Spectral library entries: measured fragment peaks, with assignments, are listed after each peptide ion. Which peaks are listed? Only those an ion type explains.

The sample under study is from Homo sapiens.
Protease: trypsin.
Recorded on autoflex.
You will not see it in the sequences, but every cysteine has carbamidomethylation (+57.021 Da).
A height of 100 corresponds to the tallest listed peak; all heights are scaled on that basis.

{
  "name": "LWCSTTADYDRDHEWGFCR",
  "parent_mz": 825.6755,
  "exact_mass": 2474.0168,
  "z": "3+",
  "data": [[272.1739,8,"a2"],[300.1702,12,"b2"],[460.2007,13,"b3"],[631.7829,6,"y9(2+)"],[689.2891,7,"y10(2+)"],[725.3177,7,"y5"],[725.9521,23,"y17(3+)"],[828.3353,12,"y12(2+)"],[863.8540,8,"y13(2+)"],[864.3511,15,"y13(2+) 13C"],[914.3715,7,"y14(2+)"],[1008.4131,35,"y16(2+)"],[1079.9240,8,"y17-NH3(2+)"],[1088.4335,100,"y17(2+)"],[1181.4618,14,"y18(2+)"]]
}
Match probability: 0.99

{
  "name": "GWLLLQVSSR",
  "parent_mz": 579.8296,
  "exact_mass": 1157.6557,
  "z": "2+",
  "data": [[216.1112,13,"a2"],[244.1089,29,"b2"],[357.1906,27,"b3"],[448.2467,29,"y4"],[470.2778,9,"b4"],[559.2786,7,"y5-NH3"],[576.3068,24,"y5"],[672.3566,7,"y6-NH3"],[689.3892,81,"y6"],[802.4742,100,"y7"],[915.5503,42,"y8"]]
}
Match probability: 0.99